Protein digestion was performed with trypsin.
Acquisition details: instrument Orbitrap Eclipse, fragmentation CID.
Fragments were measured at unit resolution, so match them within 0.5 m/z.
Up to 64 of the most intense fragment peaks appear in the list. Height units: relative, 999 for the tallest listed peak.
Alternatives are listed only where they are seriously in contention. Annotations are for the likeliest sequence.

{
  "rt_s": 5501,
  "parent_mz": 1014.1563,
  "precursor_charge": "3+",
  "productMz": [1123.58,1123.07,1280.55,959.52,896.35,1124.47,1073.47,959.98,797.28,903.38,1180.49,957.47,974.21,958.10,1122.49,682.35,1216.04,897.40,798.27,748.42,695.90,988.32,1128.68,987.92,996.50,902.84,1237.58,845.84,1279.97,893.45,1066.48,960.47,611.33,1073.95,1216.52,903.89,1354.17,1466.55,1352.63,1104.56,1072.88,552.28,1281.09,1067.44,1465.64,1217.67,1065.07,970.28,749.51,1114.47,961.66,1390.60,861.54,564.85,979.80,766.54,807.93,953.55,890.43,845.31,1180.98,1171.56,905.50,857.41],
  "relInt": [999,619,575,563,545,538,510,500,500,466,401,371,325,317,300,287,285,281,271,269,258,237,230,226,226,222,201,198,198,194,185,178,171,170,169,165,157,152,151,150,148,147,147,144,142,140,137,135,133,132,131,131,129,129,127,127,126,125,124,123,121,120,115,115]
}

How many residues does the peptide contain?
Its length is 24 residues.

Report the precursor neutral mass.
3039.447 Da, obtained as 3 × (m/z − 1.00728).

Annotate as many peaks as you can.
611.33	y4
682.35	y5
797.28	y6
896.35	y7
1066.48	y9
1123.58	y10
1465.64	y13
890.43	b5
552.28	b7^2+
845.84	b12^2+
902.84	b13^2+
959.52	b14^2+
988.32	b15^2+
1073.47	b17^2+
1123.07	b18^2+
1180.49	b19^2+
1216.04	b20^2+
1280.55	b21^2+
798.27	y6 M+1
897.40	y7 M+1
1067.44	y9 M+1
1124.47	y10 M+1
1466.55	y13 M+1

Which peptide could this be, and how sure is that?
  [TMTpro]-HTLAYNVNGDWNDLGGIVDAEFC[Carbamidomethyl]R - 0.99

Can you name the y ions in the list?
y4, y5, y6, y7, y9, y10 and y13.

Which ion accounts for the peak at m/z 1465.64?
m/z 1465.64 is labelled y13, which refers to the last 13 residues (NDLGGIVDAEFCR), charge 1+.